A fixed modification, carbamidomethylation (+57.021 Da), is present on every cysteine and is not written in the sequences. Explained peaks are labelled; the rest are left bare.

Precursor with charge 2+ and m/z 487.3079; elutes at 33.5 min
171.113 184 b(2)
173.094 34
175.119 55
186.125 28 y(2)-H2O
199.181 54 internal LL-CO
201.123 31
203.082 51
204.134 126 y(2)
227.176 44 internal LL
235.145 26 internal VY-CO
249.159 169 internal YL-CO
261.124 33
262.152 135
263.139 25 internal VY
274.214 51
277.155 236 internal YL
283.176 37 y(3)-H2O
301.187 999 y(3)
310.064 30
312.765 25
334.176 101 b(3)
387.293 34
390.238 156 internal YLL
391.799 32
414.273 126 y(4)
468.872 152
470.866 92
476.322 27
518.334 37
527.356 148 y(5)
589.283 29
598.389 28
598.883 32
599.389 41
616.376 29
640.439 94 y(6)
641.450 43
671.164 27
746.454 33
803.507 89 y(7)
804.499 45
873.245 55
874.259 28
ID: AVYLLLPGK (firm)
Modifications: none
Elemental formula: C48H80N10O11
Cleavages seen: 6 of 8
Observed mass: 972.601 Da

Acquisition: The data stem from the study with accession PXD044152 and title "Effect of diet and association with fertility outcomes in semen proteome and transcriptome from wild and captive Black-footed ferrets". Sample organism: Mustela nigripes. Recorded for this sample: material: semen (pooled by diet group); method: C18 nanoLC 60 min, Orbitrap Exploris 480, data-dependent acquisition. The protein sample was treated with trypsin for digestion.